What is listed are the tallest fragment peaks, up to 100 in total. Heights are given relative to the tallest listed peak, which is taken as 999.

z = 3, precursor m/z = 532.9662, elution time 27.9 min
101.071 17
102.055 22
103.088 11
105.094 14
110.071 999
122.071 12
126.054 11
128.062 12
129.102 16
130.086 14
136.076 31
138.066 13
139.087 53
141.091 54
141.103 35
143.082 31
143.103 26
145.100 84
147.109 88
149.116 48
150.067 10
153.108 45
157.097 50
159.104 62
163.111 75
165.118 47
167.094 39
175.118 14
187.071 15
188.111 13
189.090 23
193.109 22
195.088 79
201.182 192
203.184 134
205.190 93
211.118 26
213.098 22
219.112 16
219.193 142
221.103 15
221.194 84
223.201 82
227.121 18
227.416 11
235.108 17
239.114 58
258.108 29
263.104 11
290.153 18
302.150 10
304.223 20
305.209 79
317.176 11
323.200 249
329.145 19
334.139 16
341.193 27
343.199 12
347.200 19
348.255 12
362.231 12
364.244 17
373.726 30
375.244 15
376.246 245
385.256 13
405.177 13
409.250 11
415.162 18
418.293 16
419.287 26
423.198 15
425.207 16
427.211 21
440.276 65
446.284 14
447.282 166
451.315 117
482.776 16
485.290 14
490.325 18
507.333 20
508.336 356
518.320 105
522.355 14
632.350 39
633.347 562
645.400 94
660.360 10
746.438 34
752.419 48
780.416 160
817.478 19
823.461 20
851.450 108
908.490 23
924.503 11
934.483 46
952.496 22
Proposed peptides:
1. [+304.2054]-AAADFATHGK[+304.2054] (almost certain)
Calculated monoisotopic mass: 1595.8881 Da | Matched intensity: 63% | Backbone bonds with an ion: 9 of 9 | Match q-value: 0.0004 | Observed mass: 1595.877 Da
Assigned peaks:
ion	m/z
Imm-H	110.071
AA internal	143.082
AD internal	187.071
HG internal	195.088
TH-CO internal	211.118
FA internal	219.112
TH-H2O internal	221.103
TH internal	239.114
AAD internal	258.108
tag ion	305.209
y3++	323.200
ADF internal	334.139
a1	348.255
y4++	373.726
b1	376.246
AADF internal	405.177
a2	419.287
b2	447.282
y1	451.315
y6++	482.776
a3	490.325
y2	508.336
b3	518.320
b4	633.347
y3	645.400
y4	746.438
a5	752.419
b5	780.416
y5	817.478
a6	823.461
b6	851.450
a7	924.503
b7-H2O	934.483
b7	952.496

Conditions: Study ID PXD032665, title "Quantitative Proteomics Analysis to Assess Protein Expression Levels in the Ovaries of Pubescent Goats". The material is from Capra hircus. Sample conditions: strain: Anhui white goat; material: ovary; itraq mix: prepubertal and pubertal ovaries. Protein digestion was performed with trypsin. Instrument: Q Exactive HF.